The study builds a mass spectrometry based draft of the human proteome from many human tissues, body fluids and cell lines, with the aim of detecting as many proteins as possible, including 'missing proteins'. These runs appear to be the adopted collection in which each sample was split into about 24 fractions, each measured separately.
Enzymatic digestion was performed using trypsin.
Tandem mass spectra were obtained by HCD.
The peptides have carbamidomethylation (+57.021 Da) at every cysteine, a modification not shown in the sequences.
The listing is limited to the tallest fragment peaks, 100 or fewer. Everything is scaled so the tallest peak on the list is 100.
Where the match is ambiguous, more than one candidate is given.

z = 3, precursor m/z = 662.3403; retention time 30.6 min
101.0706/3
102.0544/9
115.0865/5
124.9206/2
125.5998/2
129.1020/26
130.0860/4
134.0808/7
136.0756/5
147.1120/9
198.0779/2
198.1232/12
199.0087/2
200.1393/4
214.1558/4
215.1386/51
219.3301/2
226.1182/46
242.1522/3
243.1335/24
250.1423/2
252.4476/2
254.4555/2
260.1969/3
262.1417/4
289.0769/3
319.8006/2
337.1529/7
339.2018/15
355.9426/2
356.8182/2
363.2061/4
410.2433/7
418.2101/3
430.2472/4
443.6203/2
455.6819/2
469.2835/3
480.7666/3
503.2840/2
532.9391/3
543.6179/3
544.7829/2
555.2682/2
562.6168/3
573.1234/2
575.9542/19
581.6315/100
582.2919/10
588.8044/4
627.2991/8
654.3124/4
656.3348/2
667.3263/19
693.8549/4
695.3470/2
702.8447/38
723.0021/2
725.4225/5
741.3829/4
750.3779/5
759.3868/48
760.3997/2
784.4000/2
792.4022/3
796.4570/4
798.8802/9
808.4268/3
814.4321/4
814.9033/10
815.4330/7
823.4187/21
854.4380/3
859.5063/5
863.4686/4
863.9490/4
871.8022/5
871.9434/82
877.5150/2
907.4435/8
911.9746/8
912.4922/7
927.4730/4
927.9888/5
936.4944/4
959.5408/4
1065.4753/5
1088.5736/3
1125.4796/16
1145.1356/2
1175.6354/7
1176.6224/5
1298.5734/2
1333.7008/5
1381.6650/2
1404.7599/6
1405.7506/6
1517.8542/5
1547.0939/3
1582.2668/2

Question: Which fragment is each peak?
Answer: 147.1120 [y1 +K]; 262.1417 [y2 +D]; 363.2061 [y6 2+]; 544.7829 [y9 2+ +EYA]; 667.3263 [y12 2+ +SAS]; 702.8447 [y13 2+ +A]; 759.3868 [y14 2+ +I]; 823.4187 [y15 2+ +Q]; 871.9434 [y16 2+ +P]; 581.6315 [y16 3+]; 243.1335 [b2 +LE]; 129.1020 [y1-H2O]; 130.0860 [y1-NH3]; 750.3779 [y14-H2O 2+]; 814.9033 [y15-NH3 2+]; 215.1386 [a2]; 656.3348 [precursor-H2O 3+]; 339.2018 [int. PQI]; 101.0706 [Q immonium]; 102.0544 [E immonium]; 136.0756 [Y immonium]

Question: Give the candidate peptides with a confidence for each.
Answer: LEPQIASASEYAHRGLDK
ID confidence: firm
Alternatives: none found